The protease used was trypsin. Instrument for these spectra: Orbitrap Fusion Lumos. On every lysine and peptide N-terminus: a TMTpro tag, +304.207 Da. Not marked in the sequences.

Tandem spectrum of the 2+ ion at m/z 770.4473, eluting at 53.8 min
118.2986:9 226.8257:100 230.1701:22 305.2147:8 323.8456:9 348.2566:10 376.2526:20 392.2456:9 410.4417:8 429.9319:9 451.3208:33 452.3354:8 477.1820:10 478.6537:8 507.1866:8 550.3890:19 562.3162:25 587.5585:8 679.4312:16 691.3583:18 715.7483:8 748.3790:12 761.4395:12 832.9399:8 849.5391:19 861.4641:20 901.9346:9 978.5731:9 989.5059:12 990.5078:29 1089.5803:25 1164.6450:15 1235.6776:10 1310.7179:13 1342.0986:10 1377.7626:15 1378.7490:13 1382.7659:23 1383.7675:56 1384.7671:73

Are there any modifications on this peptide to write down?
No modification to report.

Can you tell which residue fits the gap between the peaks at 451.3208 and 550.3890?
The separation is 99.0682, consistent with valine (V) at residue mass 99.0684.

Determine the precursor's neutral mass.
1538.880 Da; that is (m/z − 1.00728) times 2.

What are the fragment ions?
{"tag ion": 305.2147, "a1": 348.2566, "b1": 376.2526, "y1": 451.3208, "y2": 550.3890, "b3": 562.3162, "y3": 679.4312, "b4": 691.3583, "b5": 748.3790, "precursor-H2O^2": 761.4395, "y5": 849.5391, "b6": 861.4641, "y6": 978.5731, "b7": 990.5078, "b8": 1089.5803, "y8": 1164.6450}

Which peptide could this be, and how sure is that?
AADEGLEVK [0.99]

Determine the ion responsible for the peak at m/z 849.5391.
The ion y5 gives the peak at m/z 849.5391; it corresponds to the last 5 residues (GLEVK), charge 1+.

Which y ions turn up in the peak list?
y1, y2, y3, y5, y6 and y8.